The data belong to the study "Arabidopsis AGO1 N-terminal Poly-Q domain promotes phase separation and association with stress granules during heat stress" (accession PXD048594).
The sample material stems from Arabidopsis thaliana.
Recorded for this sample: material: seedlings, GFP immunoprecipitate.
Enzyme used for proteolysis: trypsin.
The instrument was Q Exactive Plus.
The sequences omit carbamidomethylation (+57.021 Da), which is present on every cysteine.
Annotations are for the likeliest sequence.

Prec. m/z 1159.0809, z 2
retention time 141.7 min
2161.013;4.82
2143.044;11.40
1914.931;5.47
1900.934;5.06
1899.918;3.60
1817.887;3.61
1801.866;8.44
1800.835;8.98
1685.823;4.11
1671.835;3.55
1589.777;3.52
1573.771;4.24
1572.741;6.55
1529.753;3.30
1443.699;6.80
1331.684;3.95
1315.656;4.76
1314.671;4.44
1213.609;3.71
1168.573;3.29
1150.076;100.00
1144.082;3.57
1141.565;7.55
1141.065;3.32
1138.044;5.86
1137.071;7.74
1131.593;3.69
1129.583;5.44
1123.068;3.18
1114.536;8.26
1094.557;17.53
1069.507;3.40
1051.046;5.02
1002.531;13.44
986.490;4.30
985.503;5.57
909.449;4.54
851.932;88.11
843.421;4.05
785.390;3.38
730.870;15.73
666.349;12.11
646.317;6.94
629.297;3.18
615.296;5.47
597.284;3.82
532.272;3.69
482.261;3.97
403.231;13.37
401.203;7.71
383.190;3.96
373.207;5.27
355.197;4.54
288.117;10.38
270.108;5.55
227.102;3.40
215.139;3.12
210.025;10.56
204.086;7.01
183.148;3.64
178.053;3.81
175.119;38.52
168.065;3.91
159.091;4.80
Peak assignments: 175.12 y1+ +R, 403.23 y3+ +VE, 532.27 y4+ +E, 646.32 y5+ +N, 1002.53 y8+ +SLR, 1331.68 y11+ +TVE, 666.35 y11++, 730.87 y12++ +E, 1589.78 y13+ +E, 851.93 y14++ +L, 1817.89 y15+ +D, 909.45 y15++, 1051.05 y18++ +AIV, 1094.56 y19++ +S, 288.12 b3+ +ESA, 401.20 b4+ +I, 615.30 b6+ +VD, 1671.84 b15+, 1914.93 b17+ +NE, 2143.04 b19+ +VE, 785.39 y6-NH3+, 985.50 y8-NH3+, 1114.54 y9-NH3+, 1213.61 y10-NH3+, 1314.67 y11-NH3+, 1443.70 y12-NH3+, 1572.74 y13-NH3+, 1685.82 y14-NH3+, 843.42 y14-NH3++, 1899.92 y16-NH3+, 270.11 b3-H2O+, 383.19 b4-H2O+, 482.26 b5-H2O+, 597.28 b6-H2O+, 1069.51 b10-H2O+, 1168.57 b11-H2O+, 373.21 a4+, 1150.08 parent-H2O++, 1900.93 y16-NH3+ isotope
First choice: ESAIVDLEETVESLRNEVER
Certainty: 0.99
Error: +1.2 ppm; Bonds covered: 14 of 19; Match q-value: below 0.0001; Stretches of unproven order: T10-E12, S13-R15, V18-E19